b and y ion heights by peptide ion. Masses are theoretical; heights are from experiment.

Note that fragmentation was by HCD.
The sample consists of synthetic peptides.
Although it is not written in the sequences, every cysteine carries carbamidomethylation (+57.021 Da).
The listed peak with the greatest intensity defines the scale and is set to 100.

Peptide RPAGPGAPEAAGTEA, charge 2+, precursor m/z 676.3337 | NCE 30
    [219.098,24] y2
    [254.161,7] b2
    [320.145,17] y3
    [325.198,7] b3
    [377.167,8] y4
    [382.220,8] b4
    [417.217,22] b9^2
    [448.204,10] y5
    [452.735,76] b10^2
    [488.254,63] b11^2
    [516.765,53] b12^2
    [519.241,9] y6
    [567.289,38] b13^2
    [607.331,100] b7
    [631.810,14] b14^2
    [745.336,20] y8
    [833.426,57] b9
    [904.464,75] b10
    [975.501,100] b11
    [1032.522,64] b12
    [1133.570,45] b13

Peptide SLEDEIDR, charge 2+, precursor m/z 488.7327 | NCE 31
    [175.119,17] y1
    [201.123,30] b2
    [290.146,9] y2
    [330.166,2] b3
    [403.230,11] y3
    [532.273,21] y4
    [647.299,45] y5
    [776.342,100] y6
    [889.426,2] y7

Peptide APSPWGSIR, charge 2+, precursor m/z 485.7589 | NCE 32
    [169.097,29] b2
    [175.119,6] y1
    [256.129,13] b3
    [309.672,2] y5^2
    [358.198,100] y6^2
    [375.235,3] y3
    [401.714,11] y7^2
    [432.257,36] y4
    [450.240,16] y8^2
    [618.336,33] y5
    [715.389,83] y6
    [802.421,61] y7
    [899.473,6] y8

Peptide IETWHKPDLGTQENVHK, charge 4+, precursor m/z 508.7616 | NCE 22
    [243.134,29] b2
    [504.251,57] b8^2
    [597.304,100] y15^3
    [640.318,43] y16^3

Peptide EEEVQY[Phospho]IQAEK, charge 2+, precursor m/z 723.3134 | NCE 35
    [147.113,84] y1
    [259.092,78] b2
    [276.155,19] y2
    [347.193,94] y3
    [388.135,48] b3
    [475.251,68] y4
    [588.335,57] y5
    [831.365,100] y6
    [959.423,67] y7
    [1058.492,24] y8
    [1187.534,15] y9

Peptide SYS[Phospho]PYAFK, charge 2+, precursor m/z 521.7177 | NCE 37
    [147.113,86] y1
    [251.103,50] b2
    [294.181,90] y2
    [313.171,23] y5^2
    [365.218,96] y3
    [418.101,7] b3
    [528.282,46] y4
    [625.334,100] y5
    [792.333,6] y6

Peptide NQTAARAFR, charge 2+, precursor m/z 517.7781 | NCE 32
    [175.119,100] y1
    [243.109,58] b2
    [322.187,14] y2
    [344.156,8] b3
    [393.224,21] y3
    [396.727,18] y7^2
    [460.757,21] y8^2
    [691.400,8] y6
    [713.369,9] b7
    [792.448,24] y7
    [860.437,48] b8

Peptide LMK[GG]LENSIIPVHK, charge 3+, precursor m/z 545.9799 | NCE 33
    [147.113,24] y1
    [240.650,7] y4^2
    [245.132,10] b2
    [284.172,29] y2
    [383.240,7] y3
    [480.293,100] y4
    [487.270,14] b3
    [593.377,59] y5
    [600.354,9] b4
    [706.461,10] y6
    [729.396,14] b5
    [793.493,6] y7
    [843.439,6] b6
    [907.536,8] y8
    [930.471,15] b7
    [1036.579,7] y9
    [1043.555,8] b8

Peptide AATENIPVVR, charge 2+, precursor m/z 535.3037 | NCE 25
    [143.081,9] b2
    [175.119,6] y1
    [244.129,9] b3
    [274.187,3] y2
    [373.172,3] b4
    [373.256,2] y3
    [413.743,1] y7^2
    [464.267,23] y8^2
    [470.309,100] y4
    [487.215,5] b5
    [499.785,3] y9^2
    [583.393,15] y5
    [600.299,11] b6
    [697.436,38] y6
    [826.478,16] y7
    [927.526,12] y8